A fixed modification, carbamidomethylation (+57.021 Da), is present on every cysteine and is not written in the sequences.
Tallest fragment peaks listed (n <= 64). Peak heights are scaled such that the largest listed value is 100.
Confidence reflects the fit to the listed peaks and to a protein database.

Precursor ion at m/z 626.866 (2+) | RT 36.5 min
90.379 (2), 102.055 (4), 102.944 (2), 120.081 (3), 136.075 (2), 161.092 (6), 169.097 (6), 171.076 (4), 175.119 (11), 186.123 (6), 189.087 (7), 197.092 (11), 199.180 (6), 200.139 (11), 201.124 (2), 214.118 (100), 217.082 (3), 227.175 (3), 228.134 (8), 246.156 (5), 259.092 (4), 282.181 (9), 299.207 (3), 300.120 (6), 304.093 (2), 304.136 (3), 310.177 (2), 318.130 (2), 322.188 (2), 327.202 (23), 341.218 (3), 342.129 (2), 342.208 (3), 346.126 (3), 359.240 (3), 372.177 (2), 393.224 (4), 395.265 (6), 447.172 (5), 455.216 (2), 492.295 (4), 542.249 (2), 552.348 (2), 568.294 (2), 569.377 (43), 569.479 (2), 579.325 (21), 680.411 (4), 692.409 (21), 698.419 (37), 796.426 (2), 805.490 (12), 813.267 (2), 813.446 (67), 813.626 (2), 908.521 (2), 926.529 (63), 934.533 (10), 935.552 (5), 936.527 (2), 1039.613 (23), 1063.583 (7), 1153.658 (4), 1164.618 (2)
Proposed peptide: VNILDEPIIAR
Posterior probability: 0.99
Modifications: none; Calculated mass: 1251.7187 Da; Matched intensity: 72%; Cleavages seen: 9 of 10; Residues the ladder does not order: P7-I8
Annotation:
90.379 2 unknown
102.055 4 immonium E
102.944 2 unknown
120.081 3 unknown
136.075 2 unknown
161.092 6 unknown
169.097 6 unknown
171.076 4 unknown
175.119 11 y1
186.123 6 a2
189.087 7 unknown
197.092 11 b2-17
199.180 6 internal-IL-28
200.139 11 internal-NI-28
201.124 2 unknown
214.118 100 b2
217.082 3 unknown
227.175 3 internal-IL
228.134 8 internal-NI
246.156 5 y2
259.092 4 unknown
282.181 9 unknown
299.207 3 a3
300.120 6 unknown
304.093 2 unknown
304.136 3 unknown
310.177 2 b3-17
318.130 2 unknown
322.188 2 unknown
327.202 23 b3
341.218 3 internal-NIL
342.129 2 internal-DEP
342.208 3 unknown
346.126 3 unknown
359.240 3 y3
372.177 2 unknown
393.224 4 unknown
395.265 6 internal-PIIA
447.172 5 unknown
455.216 2 internal-LDEP
492.295 4 unknown
542.249 2 unknown
552.348 2 y5-17
568.294 2 unknown
569.377 43 y5
569.479 2 unknown
579.325 21 unknown
680.411 4 y6-18
692.409 21 unknown
698.419 37 y6
796.426 2 y7-17
805.490 12 unknown
813.267 2 unknown
813.446 67 y7
813.626 2 unknown
908.521 2 y8-18
926.529 63 y8
934.533 10 unknown
935.552 5 unknown
936.527 2 unknown
1039.613 23 y9
1063.583 7 unknown
1153.658 4 y10
1164.618 2 unknown
Probably mixed in: TSEELLSVAFR, 2+, precursor 626.33. Ions: b2 189.09, b3 318.13, y2 322.19, y3 393.22, b4 447.17, y4 492.30, y5 579.33, y6 692.41, y7 805.49, y8 934.53, y9 1063.58

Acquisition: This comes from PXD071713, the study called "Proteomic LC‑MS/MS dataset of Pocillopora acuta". Sample origin: Pocillopora acuta. The study asks which coral proteins change at the onset of metamorphosis, from swimming planula to the metamorphosis-committed settler (stage 4). Pools of larvae from distinct brooding Pocillopora acuta parent colonies were sampled at both stages to consider maternal carry-over effects. The sample: material: whole larvae (pool of 10); time: planula larva. enzyme=trypsin. The fragmentation method was HCD, and the measurements were made on Q Exactive HF.